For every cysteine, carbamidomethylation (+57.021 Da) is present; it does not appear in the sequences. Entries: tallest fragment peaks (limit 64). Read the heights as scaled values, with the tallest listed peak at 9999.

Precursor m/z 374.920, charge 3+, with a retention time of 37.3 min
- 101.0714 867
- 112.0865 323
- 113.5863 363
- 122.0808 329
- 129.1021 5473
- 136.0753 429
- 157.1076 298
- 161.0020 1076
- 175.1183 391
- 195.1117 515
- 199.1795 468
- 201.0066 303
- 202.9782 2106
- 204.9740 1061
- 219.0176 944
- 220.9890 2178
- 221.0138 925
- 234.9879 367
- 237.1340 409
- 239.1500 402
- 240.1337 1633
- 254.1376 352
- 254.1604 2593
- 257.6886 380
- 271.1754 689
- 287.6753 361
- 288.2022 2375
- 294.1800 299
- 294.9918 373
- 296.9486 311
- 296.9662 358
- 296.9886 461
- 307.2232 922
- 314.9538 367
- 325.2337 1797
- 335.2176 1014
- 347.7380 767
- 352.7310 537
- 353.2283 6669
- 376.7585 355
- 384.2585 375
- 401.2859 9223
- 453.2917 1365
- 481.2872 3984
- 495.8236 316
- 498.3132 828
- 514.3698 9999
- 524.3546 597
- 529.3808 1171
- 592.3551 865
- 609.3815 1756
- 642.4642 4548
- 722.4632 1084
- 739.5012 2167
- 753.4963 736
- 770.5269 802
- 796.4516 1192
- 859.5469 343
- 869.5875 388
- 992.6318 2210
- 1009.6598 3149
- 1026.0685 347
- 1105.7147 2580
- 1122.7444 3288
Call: RPVQKLIRL
P(correct): 75%
Other candidates: RPVQKLLRL, 20%
Mass alone cannot separate the I and L versions.
Fragment assignments for the first candidate: 288.2022 is y2 +RL, 401.2859 is y3 +I, 514.3698 is y4 +L, 257.6886 is y4^2, 642.4642 is y5 +K, 770.5269 is y6 +Q, 869.5875 is y7 +V, 254.1604 is b2 +RP, 353.2283 is b3 +V, 481.2872 is b4 +Q, 609.3815 is b5 +K, 722.4632 is b6 +L, 271.1754 is y2-17, 384.2585 is y3-17, 753.4963 is y6-17, 237.1340 is b2-17, 335.2176 is b3-18, 592.3551 is b5-17, 352.7310 is b6-18^2, 325.2337 is a3, 453.2917 is a4, 1122.7444 is precursor, 101.0714 is immonium Q, 112.0865 is immonium R-17

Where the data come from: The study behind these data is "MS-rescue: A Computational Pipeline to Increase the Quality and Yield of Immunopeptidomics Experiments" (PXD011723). The biological material was derived from Homo sapiens. Detergent lysis, W6/32 anti-HLA class I immunoprecipitation, acid elution, reversed-phase prefractionation pooled into two fractions (odd/even), nano-UPLC-MS/MS on Orbitrap Fusion Lumos, unspecific cleavage, label-free. No protease step here; the peptides were measured undigested. These spectra were measured on Orbitrap Fusion Lumos.